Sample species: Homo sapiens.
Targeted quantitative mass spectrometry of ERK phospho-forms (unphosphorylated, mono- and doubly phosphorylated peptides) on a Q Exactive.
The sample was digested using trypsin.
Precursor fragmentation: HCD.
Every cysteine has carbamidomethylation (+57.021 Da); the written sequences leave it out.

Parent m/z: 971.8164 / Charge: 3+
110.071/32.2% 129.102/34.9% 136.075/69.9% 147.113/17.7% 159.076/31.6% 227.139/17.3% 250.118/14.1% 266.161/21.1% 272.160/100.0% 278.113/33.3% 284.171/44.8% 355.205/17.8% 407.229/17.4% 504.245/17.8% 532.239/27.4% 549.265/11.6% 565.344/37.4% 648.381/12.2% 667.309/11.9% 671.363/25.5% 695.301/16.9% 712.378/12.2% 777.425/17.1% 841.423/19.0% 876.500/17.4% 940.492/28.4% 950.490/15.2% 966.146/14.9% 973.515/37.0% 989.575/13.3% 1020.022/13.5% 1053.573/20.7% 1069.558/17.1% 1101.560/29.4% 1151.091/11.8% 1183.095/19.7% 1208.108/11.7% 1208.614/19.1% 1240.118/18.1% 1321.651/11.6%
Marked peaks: 147.113 = y1, 284.171 = y2, 355.205 = y3, 565.344 = y5, 712.378 = y6, 841.423 = y7, 940.492 = y8, 1053.573 = y9, 1020.022 = y17^2+, 1101.560 = y18^2+, 1183.095 = y19^2+, 1240.118 = y20^2+, 1321.651 = y21^2+, 159.076 = b2, 272.160 = b3, 549.265 = b5, 129.102 = y1-H2O, 266.161 = y2-H2O, 648.381 = y6-CH4SO, 777.425 = y7-CH4SO, 989.575 = y9-CH4SO, 1069.558 = y18-CH4SO^2+, 1151.091 = y19-CH4SO^2+, 1208.108 = y20-CH4SO^2+, 532.239 = b5-NH3, 695.301 = b6-NH3, 966.146 = parent-NH3^3+, 250.118 = internal-YN-CO, 278.113 = internal-YN, 110.071 = imm(H), 136.075 = imm(Y), 1208.614 = y20-CH4SO^2+ iso1
Rank 1: TGLYNYYDDEKEKLQIVEM[Oxidation]PLAHK [99%]
Chemical formula: C131H201N31O42S
Mass error: +0.3 ppm
Explained intensity: 83%
Bonds covered: 14 of 23
Stretches of unproven order: T1-G2, D8-Q15, P20-L21